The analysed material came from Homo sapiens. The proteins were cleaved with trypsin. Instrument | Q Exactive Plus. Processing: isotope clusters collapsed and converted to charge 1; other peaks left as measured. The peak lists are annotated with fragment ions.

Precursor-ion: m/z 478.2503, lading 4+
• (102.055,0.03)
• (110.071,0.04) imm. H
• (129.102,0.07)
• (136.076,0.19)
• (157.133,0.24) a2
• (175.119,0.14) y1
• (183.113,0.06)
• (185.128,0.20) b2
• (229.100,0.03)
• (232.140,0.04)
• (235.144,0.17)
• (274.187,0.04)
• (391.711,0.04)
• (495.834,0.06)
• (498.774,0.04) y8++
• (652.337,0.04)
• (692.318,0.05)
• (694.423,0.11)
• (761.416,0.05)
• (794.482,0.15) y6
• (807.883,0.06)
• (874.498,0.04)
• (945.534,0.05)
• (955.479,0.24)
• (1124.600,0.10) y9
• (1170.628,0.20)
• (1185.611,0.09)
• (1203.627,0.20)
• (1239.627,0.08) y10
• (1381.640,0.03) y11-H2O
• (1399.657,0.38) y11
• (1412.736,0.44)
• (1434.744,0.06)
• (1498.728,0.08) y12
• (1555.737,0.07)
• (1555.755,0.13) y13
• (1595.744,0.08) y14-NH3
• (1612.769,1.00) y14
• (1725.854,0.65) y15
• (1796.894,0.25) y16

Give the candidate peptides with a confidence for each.
* IALGGVC[+57.0215]DQSDIRGHRR	confident

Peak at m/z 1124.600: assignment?
At m/z 1124.600 the ion is y9, which denotes the last 9 residues (QSDIRGHRR), charge 1+.

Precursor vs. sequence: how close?
Error in ppm: +1.1 (calculated m/z 478.2498).

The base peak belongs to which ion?
The peak at m/z 1612.769 is assigned to y14, which represents the last 14 residues (GGVCDQSDIRGHRR), charge 1+.

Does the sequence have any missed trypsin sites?
2 missed, following R13 and R16.